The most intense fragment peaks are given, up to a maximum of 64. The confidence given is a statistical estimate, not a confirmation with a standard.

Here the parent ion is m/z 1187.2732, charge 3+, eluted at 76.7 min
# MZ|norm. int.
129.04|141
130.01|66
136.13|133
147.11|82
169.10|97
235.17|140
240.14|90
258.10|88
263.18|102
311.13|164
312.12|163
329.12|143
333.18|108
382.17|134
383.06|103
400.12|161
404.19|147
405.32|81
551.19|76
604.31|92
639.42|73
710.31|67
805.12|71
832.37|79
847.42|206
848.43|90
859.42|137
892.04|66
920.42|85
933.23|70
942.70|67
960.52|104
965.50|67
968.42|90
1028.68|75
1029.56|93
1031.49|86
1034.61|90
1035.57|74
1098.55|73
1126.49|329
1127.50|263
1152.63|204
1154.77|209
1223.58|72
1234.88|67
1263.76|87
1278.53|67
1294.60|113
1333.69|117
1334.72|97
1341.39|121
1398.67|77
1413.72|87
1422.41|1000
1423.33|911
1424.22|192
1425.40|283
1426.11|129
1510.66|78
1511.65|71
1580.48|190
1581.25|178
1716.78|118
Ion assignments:
147.11: y1 +K
1716.78: y16
965.50: y18++ +NV
1341.39: y26++
1425.40: y28++ +PA
1580.48: y32++
258.10: b2 +QE
329.12: b3 +A
400.12: b4 +A
710.31: b8
404.19: b9++ +P
1263.76: b27++
129.04: y1-H2O
240.14: b2-H2O
311.13: b3-H2O
382.17: b4-H2O
551.19: b6-NH3
1029.56: b12-NH3
Suggested sequence: QEAAPAAAPAPAAGVKEVNVPDIGGDEVEVTEVMVK isolated at M+1 [fairly confident]
Elemental formula: C154H252N40O54S
Calculated mass: 3557.7923 Da
Explained intensity: 25%

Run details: Digestion was done with trypsin. How were the spectra acquired? On Orbitrap Fusion, using HCD. The fragment scans are low resolution (about ±0.5 m/z).